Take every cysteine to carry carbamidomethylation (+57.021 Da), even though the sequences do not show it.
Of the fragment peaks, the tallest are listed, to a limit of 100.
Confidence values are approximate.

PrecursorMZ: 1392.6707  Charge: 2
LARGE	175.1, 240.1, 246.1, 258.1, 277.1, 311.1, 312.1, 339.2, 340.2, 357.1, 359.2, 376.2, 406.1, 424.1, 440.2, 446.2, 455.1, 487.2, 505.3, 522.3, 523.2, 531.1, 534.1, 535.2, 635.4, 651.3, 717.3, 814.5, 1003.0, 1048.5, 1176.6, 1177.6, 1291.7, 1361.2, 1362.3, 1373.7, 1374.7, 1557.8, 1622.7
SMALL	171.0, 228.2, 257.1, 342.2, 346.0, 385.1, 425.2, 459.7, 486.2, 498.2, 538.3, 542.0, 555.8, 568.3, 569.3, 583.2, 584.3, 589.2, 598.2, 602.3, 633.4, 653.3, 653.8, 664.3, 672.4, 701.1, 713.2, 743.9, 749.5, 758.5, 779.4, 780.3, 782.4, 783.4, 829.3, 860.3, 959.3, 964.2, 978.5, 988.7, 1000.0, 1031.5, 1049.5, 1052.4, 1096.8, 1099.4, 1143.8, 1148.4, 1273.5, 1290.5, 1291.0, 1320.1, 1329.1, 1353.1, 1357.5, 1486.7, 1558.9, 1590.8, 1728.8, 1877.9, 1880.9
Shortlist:
1) EQVFEM(ox)PTGGAAIM(ox)NQGENLLYLAR (confidence 99%)
Monoisotopic mass: 2783.3259 Da
Intensity explained: 37%
Bonds covered: 12 of 24
Precursor neutral mass: 2783.327 Da
Ions assigned:
m/z 175.1: y1
m/z 228.2: y2-18
m/z 240.1: b2-18
m/z 246.1: y2
m/z 258.1: b2
m/z 339.2: b3-18
m/z 342.2: y3-17
m/z 357.1: b3
m/z 359.2: y3
m/z 486.2: b4-18
m/z 487.2: b4-17
m/z 505.3: y4-17
m/z 522.3: y4
m/z 523.2: y4 isotope
m/z 635.4: y5
m/z 780.3: b6
m/z 860.3: b7-17
m/z 978.5: b8
m/z 1003.0: y19^2
m/z 1031.5: y9-17
m/z 1048.5: y9
m/z 1049.5: y9 isotope
m/z 1176.6: y10
m/z 1177.6: y10 isotope
m/z 1290.5: y11

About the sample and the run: organism=Trichodesmium erythraeum IMS101. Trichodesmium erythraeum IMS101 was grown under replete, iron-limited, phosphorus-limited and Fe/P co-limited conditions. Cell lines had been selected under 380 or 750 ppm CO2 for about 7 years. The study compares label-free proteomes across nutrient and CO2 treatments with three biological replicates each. Proteins were proteolysed with trypsin. Measured on Orbitrap Fusion. Fragment m/z values are accurate only to about 0.5.